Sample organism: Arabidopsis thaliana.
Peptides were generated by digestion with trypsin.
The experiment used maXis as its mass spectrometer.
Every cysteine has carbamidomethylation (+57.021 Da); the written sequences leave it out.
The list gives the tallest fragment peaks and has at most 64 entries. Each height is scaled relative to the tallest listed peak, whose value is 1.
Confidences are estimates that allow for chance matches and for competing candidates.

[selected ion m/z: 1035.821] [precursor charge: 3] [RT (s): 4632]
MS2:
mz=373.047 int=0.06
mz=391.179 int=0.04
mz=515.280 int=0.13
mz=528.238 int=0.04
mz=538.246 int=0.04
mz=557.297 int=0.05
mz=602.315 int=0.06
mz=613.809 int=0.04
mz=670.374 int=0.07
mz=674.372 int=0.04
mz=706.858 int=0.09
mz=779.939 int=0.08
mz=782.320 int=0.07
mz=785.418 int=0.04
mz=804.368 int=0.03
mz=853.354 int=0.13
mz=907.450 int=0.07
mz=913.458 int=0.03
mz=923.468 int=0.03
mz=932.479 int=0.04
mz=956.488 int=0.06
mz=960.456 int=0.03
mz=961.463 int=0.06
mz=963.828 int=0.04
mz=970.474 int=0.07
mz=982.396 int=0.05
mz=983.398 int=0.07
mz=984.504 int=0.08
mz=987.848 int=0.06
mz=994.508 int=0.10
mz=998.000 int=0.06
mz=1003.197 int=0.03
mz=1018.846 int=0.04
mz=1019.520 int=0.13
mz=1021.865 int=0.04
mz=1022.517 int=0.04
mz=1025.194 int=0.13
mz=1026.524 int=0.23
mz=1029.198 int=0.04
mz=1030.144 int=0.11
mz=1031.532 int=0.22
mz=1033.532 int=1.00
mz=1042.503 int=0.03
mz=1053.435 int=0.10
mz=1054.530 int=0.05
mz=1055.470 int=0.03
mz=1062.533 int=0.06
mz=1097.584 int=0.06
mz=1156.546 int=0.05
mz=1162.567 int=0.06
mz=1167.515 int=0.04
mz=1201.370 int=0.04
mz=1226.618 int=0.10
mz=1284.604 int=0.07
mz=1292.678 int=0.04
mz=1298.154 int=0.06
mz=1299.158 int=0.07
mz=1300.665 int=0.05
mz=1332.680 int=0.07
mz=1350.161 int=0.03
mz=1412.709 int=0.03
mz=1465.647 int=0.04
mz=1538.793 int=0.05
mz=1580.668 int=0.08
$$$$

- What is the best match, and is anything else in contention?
  - KIEDAIDQAIEWLDGNQLAEADEFEDK - 0.99

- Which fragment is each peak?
  391.179 → y3
538.246 → y4
782.320 → y6
853.354 → y7
982.396 → y8
1053.435 → y9
1465.647 → y13
1580.668 → y14
557.297 → b5
670.374 → b6
785.418 → b7
913.458 → b8
984.504 → b9
1097.584 → b10
1226.618 → b11
613.809 → b11^2
1412.709 → b12
706.858 → b12^2
970.474 → b17^2
1062.533 → b19^2
1162.567 → b21^2
1284.604 → b23^2
961.463 → b17-H2O^2
1030.144 → precursor-NH3^3

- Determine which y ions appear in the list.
  y3, y4, y6, y7, y8, y9, y13 and y14.

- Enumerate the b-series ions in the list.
  b5, b6, b7, b8, b9, b10, b11, b12, b17, b19, b21 and b23.

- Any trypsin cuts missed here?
  The missed-cleavage count is 1, with no cut after K1.